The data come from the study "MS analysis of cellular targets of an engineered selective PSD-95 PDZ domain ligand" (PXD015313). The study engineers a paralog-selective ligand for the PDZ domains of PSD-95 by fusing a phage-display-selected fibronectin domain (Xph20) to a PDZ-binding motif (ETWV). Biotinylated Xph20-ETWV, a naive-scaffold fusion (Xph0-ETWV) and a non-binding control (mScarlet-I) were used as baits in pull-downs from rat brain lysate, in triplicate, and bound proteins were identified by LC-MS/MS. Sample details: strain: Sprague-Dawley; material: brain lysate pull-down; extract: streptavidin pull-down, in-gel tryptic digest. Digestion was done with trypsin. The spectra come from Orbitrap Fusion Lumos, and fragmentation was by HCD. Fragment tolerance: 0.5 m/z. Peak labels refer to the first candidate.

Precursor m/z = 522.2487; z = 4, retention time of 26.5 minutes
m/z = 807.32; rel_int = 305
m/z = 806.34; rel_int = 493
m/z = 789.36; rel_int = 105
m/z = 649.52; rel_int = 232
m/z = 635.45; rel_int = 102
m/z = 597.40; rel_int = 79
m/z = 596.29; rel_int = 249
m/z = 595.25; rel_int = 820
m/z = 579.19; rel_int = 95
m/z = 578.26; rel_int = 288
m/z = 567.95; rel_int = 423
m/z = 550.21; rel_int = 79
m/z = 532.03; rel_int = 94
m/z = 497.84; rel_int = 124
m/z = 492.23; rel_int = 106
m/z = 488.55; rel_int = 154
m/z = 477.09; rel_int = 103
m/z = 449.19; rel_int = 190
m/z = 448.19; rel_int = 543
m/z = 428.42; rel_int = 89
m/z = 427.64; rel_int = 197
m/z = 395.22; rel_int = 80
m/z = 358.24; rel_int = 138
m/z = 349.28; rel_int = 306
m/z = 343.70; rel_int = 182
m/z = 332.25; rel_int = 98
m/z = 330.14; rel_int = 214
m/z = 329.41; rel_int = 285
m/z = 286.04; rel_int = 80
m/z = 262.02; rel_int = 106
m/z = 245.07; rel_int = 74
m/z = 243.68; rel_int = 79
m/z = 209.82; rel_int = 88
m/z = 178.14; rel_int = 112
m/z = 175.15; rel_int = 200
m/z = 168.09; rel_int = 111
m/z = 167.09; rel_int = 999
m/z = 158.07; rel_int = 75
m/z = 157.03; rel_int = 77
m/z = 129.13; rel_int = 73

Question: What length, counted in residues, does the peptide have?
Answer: 16 amino acid residues.

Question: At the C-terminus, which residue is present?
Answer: R = arginine.

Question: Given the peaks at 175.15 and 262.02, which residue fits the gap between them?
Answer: The distance between the peaks is 86.87, which fits the residue mass of serine (S), 87.03.

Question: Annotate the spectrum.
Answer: 175.15 -> y1, 262.02 -> y2, 349.28 -> y3, 448.19 -> y4, 595.25 -> y5, 789.36 -> y6, 395.22 -> y6(2+), 286.04 -> b2, 578.26 -> b4, 806.34 -> b6, 567.95 -> b9(2+), 649.52 -> b10(2+), 157.03 -> y1-H2O, 245.07 -> y2-NH3, 129.13 -> a1, 550.21 -> a4, 579.19 -> b4 M+1, 596.29 -> y5 M+1, 807.32 -> b6 M+1

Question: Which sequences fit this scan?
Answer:
1. REYEIDGRDYH(+57.02)FVSSR	90%

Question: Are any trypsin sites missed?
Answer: The sequence shows 2: after R1 and R8.

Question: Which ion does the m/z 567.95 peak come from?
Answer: m/z 567.95, ion b9(2+), the first 9 residues (REYEIDGRD), charge 2+.

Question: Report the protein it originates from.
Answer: Disks large homolog 4 (Dlg4, P31016), residues 571 to 586; it is shared, with other genes numbering 1.